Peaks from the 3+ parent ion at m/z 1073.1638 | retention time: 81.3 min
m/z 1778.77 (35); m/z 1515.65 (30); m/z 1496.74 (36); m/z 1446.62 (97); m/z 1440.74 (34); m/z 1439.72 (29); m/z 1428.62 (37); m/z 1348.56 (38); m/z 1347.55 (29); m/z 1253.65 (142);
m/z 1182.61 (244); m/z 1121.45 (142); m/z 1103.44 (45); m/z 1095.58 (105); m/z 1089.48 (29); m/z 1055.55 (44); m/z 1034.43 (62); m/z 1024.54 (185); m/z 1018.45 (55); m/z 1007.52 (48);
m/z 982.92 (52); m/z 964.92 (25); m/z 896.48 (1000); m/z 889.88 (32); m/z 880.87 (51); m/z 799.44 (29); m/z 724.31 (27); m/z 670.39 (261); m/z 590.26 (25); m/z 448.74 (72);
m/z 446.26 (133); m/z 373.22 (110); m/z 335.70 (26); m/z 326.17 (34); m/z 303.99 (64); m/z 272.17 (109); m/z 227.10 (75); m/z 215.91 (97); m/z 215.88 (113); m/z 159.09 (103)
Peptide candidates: {"EEDFFASHASPEVSSTGWASAQPEPSLTPR": 0.99}
Formula: C141H205N37O50; Theoretical neutral mass: 3216.4636 Da; Share of listed intensity explained: 83%; Bonds covered: 14 of 29; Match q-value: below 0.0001; From protein: ADP-ribosylation factor GTPase-activating protein 3 (ARFGAP3, Q17R07); Residues: 148-177; Protein's organism: Bos taurus; Residues the ladder does not order: E1-A9, P11-E12, S14-T16, P23-E24, P25-L27, P29-R30
Peaks accounted for: [(159.09, "immonium W"), (227.10, "PE internal"), (272.17, "y2"), (326.17, "PEV internal"), (335.70, "y6 2+"), (373.22, "y3"), (448.74, "y8 2+"), (670.39, "y6"), (880.87, "b17-H2O 2+"), (889.88, "b17 2+"), (896.48, "y8"), (982.92, "b18 2+"), (1007.52, "y9-NH3"), (1018.45, "b19 2+"), (1024.54, "y9"), (1034.43, "b9"), (1095.58, "y10"), (1103.44, "b10-H2O"), (1121.45, "b10"), (1182.61, "y11"), (1253.65, "y12"), (1347.55, "b12"), (1428.62, "b13-H2O"), (1439.72, "y13"), (1446.62, "b13"), (1496.74, "y14"), (1515.65, "b14-H2O"), (1778.77, "b17")]

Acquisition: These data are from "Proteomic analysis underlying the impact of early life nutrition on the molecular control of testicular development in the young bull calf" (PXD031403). Organism(s): Bos taurus. Sample conditions: material: testes parenchyma. Protein digestion was performed with trypsin. Mass spectrometer: Q Exactive. Fragmentation method: HCD.